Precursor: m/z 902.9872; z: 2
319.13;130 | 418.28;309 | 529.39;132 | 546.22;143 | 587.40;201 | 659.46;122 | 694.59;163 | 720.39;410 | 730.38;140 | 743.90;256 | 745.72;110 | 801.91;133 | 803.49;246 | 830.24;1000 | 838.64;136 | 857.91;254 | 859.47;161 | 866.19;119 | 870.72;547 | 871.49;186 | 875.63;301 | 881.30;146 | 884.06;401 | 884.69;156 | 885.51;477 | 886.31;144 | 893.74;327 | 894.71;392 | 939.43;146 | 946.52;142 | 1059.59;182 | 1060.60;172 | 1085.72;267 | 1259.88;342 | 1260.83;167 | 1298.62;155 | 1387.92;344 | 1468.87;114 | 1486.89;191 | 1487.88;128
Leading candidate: GAAHGLGRPELSLQVGDK (0.99)
Molecular formula: C77H129N25O25; Calculated monoisotopic mass: 1803.9591 Da; Precursor mass error: +0.4 ppm; Share of listed intensity explained: 54%; Bonds covered: 10 of 17; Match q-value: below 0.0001
What each peak is: 319.13 (y3 or b4-18); 418.28 (y4); 529.39 (y5-17); 546.22 (y5 or b7-18); 659.46 (y6); 694.59 (b14^2); 720.39 (b8); 803.49 (y15^2); 830.24 (b17^2 or y16-18^2); 859.47 (y8); 893.74 (precursor-18^2); 946.52 (b10); 1059.59 (b11); 1085.72 (y10); 1259.88 (b13); 1260.83 (b13 13C); 1298.62 (y12); 1387.92 (b14); 1468.87 (y14); 1486.89 (b15); 1487.88 (b15 13C)

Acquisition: The sample analysed here came from Cutibacterium granulosum DSM 20700. The enzyme used for digestion was trypsin. Instrument = Orbitrap Fusion Lumos; fragmentation = CID. Expect fragment mass errors of up to 0.5 m/z.